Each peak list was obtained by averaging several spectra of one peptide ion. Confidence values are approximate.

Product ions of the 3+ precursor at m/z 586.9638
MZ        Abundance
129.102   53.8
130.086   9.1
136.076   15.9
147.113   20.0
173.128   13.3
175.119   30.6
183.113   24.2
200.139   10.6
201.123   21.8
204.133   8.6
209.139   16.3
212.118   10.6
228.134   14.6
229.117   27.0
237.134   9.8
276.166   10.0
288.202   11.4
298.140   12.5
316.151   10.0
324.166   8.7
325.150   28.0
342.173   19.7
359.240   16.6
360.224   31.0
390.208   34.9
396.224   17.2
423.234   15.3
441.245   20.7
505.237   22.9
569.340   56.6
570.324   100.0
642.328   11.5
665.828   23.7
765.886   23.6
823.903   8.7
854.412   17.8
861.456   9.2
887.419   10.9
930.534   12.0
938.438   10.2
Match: LDSITWRPVADN(+0.98)NTR (prob. 95%)
Modifications: deamidation on N12; Elemental formula: C75H119N23O26; Share of listed intensity explained: 27%; Bonds covered: 8 of 14; Protein's organism: Escherichia coli
Peak labels: 390.208 is y3, 175.119 is y1, 229.117 is b2, 665.828 is y11^2, 765.886 is y13^2, 505.237 is y4, 201.123 is a2, 298.140 is b3-H2O, 887.419 is y8, 276.166 is y2, 316.151 is b3

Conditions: Source species: Escherichia coli. Fragmented using HCD.